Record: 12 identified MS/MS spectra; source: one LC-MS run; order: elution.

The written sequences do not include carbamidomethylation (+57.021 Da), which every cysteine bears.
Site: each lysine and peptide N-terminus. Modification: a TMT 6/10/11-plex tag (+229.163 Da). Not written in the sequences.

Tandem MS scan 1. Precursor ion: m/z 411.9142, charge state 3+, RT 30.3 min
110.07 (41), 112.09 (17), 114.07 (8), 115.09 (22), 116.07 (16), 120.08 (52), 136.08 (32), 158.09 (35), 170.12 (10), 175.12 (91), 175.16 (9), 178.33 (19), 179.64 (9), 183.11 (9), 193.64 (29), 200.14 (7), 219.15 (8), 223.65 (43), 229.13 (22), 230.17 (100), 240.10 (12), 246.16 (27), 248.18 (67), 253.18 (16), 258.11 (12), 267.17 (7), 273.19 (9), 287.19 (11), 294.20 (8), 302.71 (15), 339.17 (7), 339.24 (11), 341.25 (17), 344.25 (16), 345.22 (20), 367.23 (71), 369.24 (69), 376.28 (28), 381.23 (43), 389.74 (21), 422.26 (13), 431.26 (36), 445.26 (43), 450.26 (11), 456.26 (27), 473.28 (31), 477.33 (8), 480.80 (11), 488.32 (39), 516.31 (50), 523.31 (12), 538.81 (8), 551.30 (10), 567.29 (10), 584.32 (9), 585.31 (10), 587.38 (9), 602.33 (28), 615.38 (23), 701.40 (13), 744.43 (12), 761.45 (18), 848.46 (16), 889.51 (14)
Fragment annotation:
mz,ion
175.12,y1+ +R
246.16,y2+ +A
345.22,y3+ +V
473.28,y4+ +Q
602.33,y5+ +E
701.40,y6+ +V
848.46,y7+ +F
193.64,b1++ +R
267.17,b2++ +F
761.45,b4+ +VE
381.23,b4++
889.51,b5+ +Q
445.26,b5++
158.09,y1-NH3+
229.13,y2-NH3+
456.26,y4-NH3+
584.32,y5-H2O+
516.31,b2-NH3+
615.38,b3-NH3+
744.43,b4-NH3+
240.10,internal-EQ-H2O
258.11,internal-EQ
112.09,R-NH3 immonium
120.08,F immonium
230.17,whole tag
Plausible peptides:
* RFVEQVAR, probability 99%

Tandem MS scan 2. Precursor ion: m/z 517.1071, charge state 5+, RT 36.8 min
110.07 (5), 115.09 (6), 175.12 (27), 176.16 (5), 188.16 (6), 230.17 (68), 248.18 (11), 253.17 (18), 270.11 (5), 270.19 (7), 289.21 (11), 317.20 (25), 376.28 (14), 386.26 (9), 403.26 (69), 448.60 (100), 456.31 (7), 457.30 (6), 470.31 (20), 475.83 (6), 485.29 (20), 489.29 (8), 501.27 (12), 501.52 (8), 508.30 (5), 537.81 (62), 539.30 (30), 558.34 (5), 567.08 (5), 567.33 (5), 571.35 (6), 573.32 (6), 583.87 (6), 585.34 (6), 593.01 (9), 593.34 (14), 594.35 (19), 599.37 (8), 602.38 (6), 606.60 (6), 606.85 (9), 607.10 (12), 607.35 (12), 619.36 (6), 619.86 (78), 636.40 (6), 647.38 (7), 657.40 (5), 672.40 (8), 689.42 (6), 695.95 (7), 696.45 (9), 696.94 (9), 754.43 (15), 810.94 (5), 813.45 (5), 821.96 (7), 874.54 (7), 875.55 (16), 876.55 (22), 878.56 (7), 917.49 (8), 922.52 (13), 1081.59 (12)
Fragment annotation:
mz,ion
175.12,y1+ +R
403.26,y5++
489.29,y7++ +GD
537.81,y8++ +P
672.40,y10++ +LR
448.60,y10+++
821.96,y13++ +PSD
317.20,b1+ +S
485.29,b3+ +PA
470.31,b5++ +PK
619.86,b8++ +PSD
593.01,b13+++
689.42,y4-NH3+
606.85,y9-H2O++
607.35,y9-NH3++
813.45,y13-NH3++
289.21,a1+
386.26,a2+
457.30,a3+
270.11,internal-PGD
270.19,internal-LR
754.43,internal-PKPSD
230.17,whole tag
593.34,b13+++ M+1
Plausible peptides:
* SPAPKPSDLRPGDVSSKR, probability 90%

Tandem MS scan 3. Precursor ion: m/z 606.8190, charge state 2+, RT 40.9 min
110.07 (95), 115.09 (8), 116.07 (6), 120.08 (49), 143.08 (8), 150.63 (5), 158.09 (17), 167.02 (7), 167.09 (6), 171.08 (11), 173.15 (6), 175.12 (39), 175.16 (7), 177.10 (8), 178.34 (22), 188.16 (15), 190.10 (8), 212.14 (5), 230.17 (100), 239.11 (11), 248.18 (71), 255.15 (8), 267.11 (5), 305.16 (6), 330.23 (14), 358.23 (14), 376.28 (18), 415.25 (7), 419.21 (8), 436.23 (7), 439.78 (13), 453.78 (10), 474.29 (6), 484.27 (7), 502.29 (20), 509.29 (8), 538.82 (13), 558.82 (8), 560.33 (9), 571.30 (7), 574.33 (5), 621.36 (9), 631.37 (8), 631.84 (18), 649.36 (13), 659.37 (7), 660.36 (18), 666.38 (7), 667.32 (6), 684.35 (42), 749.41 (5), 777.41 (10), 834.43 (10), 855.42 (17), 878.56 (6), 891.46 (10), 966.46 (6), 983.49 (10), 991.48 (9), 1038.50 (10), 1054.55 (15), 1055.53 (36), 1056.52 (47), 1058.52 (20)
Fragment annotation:
mz,ion
175.12,y1+ +R
436.23,y4+ +GGF
855.42,y8+
358.23,b1+ +Q
415.25,b2+ +G
502.29,b3+ +S
649.36,b4+ +F
777.41,b5+ +Q
834.43,b6+ +G
891.46,b7+ +G
158.09,y1-NH3+
305.16,y2-NH3+
419.21,y4-NH3+
484.27,b3-H2O+
330.23,a1+
474.29,a3+
621.36,a4+
749.41,a5+
120.08,F immonium
230.17,whole tag
Plausible peptides:
* QGSFQGGFR, probability 99%

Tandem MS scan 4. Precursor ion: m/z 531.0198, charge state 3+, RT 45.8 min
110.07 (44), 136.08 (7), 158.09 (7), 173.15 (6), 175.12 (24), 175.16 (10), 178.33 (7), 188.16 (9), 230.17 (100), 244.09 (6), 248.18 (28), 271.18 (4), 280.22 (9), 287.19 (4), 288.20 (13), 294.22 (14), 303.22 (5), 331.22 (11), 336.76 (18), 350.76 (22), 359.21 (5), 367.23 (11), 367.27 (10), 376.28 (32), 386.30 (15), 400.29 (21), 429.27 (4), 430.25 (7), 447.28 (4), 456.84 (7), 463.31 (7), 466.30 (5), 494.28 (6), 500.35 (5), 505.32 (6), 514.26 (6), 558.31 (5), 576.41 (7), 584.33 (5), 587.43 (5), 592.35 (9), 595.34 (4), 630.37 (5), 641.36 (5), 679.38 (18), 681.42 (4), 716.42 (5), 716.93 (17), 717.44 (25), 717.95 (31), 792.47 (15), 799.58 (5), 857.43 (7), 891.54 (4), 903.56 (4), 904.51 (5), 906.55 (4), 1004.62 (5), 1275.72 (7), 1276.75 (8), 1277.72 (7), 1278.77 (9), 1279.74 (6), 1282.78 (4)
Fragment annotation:
mz,ion
376.28,y1+ +K
505.32,y2+ +E
592.35,y3+ +S
679.38,y4+ +S
792.47,y5+ +L
891.54,y6+ +V
1004.62,y7+ +L
587.43,b1+ +K
294.22,b1++
350.76,b2++ +L
799.58,b3+ +V
400.29,b3++
456.84,b4++ +L
500.35,b5++ +S
230.17,whole tag
Plausible peptides:
* KLVLSSEK, probability 99%

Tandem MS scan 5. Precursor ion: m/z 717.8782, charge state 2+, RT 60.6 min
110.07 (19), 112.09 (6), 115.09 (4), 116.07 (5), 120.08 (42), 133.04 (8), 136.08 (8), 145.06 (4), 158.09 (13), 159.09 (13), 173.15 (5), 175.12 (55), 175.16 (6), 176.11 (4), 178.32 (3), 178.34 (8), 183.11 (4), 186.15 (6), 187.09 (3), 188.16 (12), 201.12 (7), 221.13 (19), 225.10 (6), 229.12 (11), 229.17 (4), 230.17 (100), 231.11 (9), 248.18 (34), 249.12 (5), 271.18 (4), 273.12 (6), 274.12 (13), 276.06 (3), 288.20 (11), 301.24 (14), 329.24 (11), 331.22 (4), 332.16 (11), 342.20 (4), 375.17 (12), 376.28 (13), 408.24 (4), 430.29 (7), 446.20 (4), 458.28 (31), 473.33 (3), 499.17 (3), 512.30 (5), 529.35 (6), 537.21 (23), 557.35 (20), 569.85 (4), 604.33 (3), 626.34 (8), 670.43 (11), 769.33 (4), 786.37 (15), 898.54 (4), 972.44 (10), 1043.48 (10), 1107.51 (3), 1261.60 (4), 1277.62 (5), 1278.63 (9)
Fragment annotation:
mz,ion
175.12,y1+ +R
537.21,y4+ +CSD
329.24,b1+ +V
458.28,b2+ +E
557.35,b3+ +V
670.43,b4+ +I
898.54,b6+ +LD
158.09,y1-NH3+
273.12,y2-NH3+
301.24,a1+
430.29,a2+
529.35,a3+
342.20,internal-EVI
112.09,R-NH3 immonium
133.04,C(cam) immonium
230.17,whole tag
Plausible peptides:
* VEVILDCSDR, probability 99%

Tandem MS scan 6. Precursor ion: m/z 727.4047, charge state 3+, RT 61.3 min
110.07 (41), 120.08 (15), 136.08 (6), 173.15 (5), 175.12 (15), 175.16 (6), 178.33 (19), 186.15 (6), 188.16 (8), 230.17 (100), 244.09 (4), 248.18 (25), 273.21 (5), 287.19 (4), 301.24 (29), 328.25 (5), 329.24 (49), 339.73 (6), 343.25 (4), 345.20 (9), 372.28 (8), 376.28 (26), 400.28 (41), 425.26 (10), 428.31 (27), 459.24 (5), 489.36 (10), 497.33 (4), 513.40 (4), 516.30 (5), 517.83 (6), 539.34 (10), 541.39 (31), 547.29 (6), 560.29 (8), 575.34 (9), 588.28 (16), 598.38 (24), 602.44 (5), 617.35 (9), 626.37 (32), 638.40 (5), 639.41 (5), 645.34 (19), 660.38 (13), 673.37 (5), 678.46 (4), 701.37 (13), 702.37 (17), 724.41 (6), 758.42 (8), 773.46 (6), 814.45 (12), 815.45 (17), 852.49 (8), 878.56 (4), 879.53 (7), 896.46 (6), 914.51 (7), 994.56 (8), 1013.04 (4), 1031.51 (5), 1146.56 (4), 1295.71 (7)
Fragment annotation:
mz,ion
376.28,y1+ +K
489.36,y2+ +I
602.44,y3+ +L
878.56,y5+ +FE
517.83,y6++ +R
575.34,y7++ +D
287.19,b1+ +G
516.30,b3+ +TQ
645.34,b4+ +E
758.42,b5+ +I
1031.51,b8+ +TGD
617.35,a4+
120.08,F immonium
230.17,whole tag
Plausible peptides:
* GTQEITGDDRFELIK, probability 90%

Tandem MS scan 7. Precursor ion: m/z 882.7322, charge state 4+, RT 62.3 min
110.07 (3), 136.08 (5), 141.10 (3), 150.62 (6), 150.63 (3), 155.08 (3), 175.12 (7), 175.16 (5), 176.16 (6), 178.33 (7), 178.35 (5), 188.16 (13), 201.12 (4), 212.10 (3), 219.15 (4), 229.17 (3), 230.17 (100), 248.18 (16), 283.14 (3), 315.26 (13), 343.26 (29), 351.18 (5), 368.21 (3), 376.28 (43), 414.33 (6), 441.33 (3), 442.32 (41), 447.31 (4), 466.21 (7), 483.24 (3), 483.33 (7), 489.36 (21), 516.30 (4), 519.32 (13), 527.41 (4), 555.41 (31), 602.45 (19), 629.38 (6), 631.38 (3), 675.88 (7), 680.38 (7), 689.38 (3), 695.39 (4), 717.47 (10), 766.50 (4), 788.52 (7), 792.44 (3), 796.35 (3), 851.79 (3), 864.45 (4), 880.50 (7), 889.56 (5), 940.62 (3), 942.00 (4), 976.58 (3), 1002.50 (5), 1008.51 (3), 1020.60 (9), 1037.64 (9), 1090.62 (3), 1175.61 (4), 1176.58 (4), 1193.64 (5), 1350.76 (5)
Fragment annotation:
mz,ion
376.28,y1+ +K
489.36,y2+ +L
602.45,y3+ +L
717.47,y4+ +D
788.52,y5+ +A
889.56,y6+ +T
976.58,y7+ +S
343.26,b1+ +L
442.32,b2+ +V
555.41,b3+ +I
766.50,b5+ +PN
1037.64,b7+ +RD
519.32,b7++
1350.76,b10+ +PTD
675.88,b10++
680.38,b14+++
1020.60,b7-NH3+
315.26,a1+
414.33,a2+
527.41,a3+
155.08,internal-GP
212.10,internal-PN
283.14,internal-PAN
368.21,internal-PNR
483.24,internal-PNRD
230.17,whole tag
Plausible peptides:
* LVIPNRDPTDESKDSSGPANSTADLLK, probability 99%

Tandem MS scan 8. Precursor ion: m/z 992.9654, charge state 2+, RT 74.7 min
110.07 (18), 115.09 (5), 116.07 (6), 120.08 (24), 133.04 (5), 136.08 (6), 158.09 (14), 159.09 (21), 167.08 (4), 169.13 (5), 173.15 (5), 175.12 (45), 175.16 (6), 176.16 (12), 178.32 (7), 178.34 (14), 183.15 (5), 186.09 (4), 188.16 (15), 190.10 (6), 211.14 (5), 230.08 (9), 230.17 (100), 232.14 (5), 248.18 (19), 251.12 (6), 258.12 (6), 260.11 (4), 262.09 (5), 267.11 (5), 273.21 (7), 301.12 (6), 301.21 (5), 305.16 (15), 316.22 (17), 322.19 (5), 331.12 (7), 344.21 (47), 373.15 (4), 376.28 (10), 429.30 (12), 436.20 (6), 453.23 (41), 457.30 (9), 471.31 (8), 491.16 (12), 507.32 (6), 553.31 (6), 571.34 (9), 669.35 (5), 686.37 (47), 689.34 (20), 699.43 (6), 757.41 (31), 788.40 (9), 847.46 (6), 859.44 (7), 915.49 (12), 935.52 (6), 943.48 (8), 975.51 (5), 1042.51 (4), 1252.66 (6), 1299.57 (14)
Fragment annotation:
mz,ion
175.12,y1+ +R
322.19,y2+ +F
453.23,y3+ +M
1299.57,y10+
344.21,b1+ +N
457.30,b2+ +I
571.34,b3+ +N
686.37,b4+ +D
757.41,b5+ +A
943.48,b6+ +W
158.09,y1-NH3+
305.16,y2-NH3+
436.20,y3-NH3+
669.35,b4-NH3+
316.22,a1+
429.30,a2+
915.49,a6+
230.08,internal-ND
258.12,internal-AW
260.11,internal-VC
262.09,internal-CT
301.12,internal-NDA
331.12,internal-TND
373.15,internal-DAW
491.16,internal-CTND
120.08,F immonium
133.04,C(cam) immonium
159.09,W immonium
230.17,whole tag
Plausible peptides:
* NINDAWVCTNDMFR, probability 99%

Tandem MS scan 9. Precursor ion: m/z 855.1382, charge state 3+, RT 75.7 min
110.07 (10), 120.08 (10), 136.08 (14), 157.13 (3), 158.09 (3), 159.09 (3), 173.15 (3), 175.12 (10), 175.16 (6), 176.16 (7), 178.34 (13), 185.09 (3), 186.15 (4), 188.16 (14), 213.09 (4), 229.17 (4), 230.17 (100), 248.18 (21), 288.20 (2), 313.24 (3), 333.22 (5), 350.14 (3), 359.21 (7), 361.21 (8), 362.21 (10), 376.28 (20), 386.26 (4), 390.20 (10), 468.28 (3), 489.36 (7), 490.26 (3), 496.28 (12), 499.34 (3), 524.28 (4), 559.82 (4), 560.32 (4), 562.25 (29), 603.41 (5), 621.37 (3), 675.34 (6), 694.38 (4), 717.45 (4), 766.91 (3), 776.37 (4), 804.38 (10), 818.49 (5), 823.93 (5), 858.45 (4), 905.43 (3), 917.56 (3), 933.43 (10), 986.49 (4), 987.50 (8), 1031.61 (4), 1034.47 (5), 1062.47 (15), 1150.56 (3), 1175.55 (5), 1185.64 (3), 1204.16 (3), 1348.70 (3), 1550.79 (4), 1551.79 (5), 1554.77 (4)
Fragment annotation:
mz,ion
376.28,y1+ +K
489.36,y2+ +L
603.41,y3+ +N
717.45,y4+ +N
818.49,y5+ +T
917.56,y6+ +V
1031.61,y7+ +N
390.20,b1+ +C
562.25,b3+ +GD
675.34,b4+ +L
804.38,b5+ +E
933.43,b6+ +E
1062.47,b7+ +E
1175.55,b8+ +L
766.91,b9++ +K
823.93,b10++ +N
362.21,a1+
905.43,a6+
1034.47,a7+
230.17,whole tag
Plausible peptides:
* CGDLEEELKNVTNNLK, probability 99%

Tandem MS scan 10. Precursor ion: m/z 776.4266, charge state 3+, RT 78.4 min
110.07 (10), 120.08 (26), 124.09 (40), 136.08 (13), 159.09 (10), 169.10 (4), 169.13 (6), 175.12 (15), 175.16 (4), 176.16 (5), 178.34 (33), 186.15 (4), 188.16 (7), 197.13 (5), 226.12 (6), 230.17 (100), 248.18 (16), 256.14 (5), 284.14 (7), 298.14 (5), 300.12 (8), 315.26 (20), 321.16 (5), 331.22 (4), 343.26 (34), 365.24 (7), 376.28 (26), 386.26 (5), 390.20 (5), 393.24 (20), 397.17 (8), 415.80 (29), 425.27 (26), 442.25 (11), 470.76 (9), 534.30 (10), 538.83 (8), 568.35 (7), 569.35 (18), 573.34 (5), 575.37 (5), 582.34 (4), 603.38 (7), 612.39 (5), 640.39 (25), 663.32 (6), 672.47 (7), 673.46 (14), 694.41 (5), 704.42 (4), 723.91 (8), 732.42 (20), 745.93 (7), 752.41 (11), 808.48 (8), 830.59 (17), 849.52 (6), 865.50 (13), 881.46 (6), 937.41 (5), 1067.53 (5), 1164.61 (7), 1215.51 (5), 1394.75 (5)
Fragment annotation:
mz,ion
175.12,y1+ +R
534.30,y4+ +PVY
752.41,y6+ +AF
881.46,y7+ +E
1067.53,y8+ +W
849.52,b3+ +KFD
425.27,b3++
538.83,b5++ +LN
582.34,b6++ +S
723.91,b8++ +PW
321.16,y2-NH3+
573.34,b6-H2O++
120.08,F immonium
136.08,Y immonium
159.09,W immonium
230.17,whole tag
Plausible peptides:
* KFDLNSPWEAFPVYR, probability 99%

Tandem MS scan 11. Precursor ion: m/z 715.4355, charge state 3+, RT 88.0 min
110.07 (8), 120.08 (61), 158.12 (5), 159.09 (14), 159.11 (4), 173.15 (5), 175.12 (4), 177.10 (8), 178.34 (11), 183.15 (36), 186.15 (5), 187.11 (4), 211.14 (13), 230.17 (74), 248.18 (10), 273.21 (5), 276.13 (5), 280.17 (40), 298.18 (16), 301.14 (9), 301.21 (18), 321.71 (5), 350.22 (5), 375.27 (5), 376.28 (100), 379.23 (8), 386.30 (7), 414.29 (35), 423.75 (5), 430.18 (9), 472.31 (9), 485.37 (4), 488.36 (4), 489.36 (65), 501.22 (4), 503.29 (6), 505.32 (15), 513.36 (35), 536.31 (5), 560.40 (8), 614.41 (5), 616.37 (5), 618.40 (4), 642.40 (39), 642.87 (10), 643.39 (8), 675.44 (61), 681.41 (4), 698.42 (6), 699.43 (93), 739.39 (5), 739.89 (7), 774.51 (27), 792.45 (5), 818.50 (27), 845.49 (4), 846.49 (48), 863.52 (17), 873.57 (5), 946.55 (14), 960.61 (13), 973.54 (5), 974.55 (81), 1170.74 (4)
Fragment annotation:
mz,ion
376.28,y1+ +K
489.36,y2+ +L
675.44,y3+ +W
774.51,y4+ +V
873.57,y5+ +V
960.61,y6+ +S
1170.74,y8+ +PI
301.21,b1+ +A
414.29,b2+ +I
513.36,b3+ +V
642.40,b4+ +E
699.43,b5+ +G
846.49,b6+ +F
974.55,b7+ +Q
681.41,b5-H2O+
273.21,a1+
386.30,a2+
485.37,a3+
614.41,a4+
818.50,a6+
946.55,a7+
159.11,internal-SV-CO
183.15,internal-PI-CO
187.11,internal-SV
211.14,internal-PI
276.13,internal-FQ
280.17,internal-PIS-H2O
298.18,internal-PIS
120.08,F immonium
159.09,W immonium
230.17,whole tag
Plausible peptides:
* AIVEGFQPISVVWLK, probability 99%

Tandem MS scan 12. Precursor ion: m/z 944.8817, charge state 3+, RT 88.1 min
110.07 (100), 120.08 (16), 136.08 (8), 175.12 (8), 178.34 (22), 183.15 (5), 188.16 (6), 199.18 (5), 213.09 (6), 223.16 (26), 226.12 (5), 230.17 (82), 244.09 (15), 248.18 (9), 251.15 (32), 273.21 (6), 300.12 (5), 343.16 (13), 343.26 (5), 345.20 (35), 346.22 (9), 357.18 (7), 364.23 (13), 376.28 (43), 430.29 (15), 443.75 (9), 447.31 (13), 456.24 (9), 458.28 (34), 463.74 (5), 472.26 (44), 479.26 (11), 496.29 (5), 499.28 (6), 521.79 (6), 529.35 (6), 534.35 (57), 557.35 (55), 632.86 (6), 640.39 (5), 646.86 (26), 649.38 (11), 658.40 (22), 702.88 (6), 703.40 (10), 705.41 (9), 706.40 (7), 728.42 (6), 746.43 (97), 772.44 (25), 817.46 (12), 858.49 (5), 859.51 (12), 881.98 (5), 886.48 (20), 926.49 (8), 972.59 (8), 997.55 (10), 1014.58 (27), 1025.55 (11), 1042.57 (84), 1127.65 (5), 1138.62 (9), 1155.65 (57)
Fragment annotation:
mz,ion
376.28,y1+ +K
447.31,y2+ +A
534.35,y3+ +S
649.38,y4+ +D
746.43,y5+ +P
859.51,y6+ +I
972.59,y7+ +L
345.20,b1+ +D
458.28,b2+ +I
557.35,b3+ +V
658.40,b4+ +T
772.44,b5+ +N
886.48,b6+ +N
1042.57,b8+ +GV
1155.65,b9+ +I
646.86,b10++ +H
703.40,b11++ +L
817.46,b13++ +ID
728.42,y5-H2O+
705.41,y11-H2O++
640.39,b4-H2O+
926.49,b7-NH3+
1025.55,b8-NH3+
430.29,a2+
529.35,a3+
858.49,a6+
1014.58,a8+
213.09,internal-PD
223.16,internal-IH-CO
244.09,internal-DQ
251.15,internal-IH
300.12,internal-PDS
343.16,internal-DQV
357.18,internal-IDQ
364.23,internal-IHL
456.24,internal-IDQV
479.26,internal-HLID
110.07,H immonium
230.17,whole tag
Plausible peptides:
* DIVTNNGVIHLIDQVLIPDSAK, probability 99%

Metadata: Sample origin: Homo sapiens. Lower extremity artery tissue from amputations; proteins digested and TMT6-labelled, pooled, analysed by LC-MS/MS on a TripleTOF 5600 with a 95 min gradient, two repeat injections. Conditions of this sample: material: lower extremity artery. Peptides were produced with trypsin as the protease. Spectra were acquired by HCD fragmentation; the instrument was TripleTOF 5600.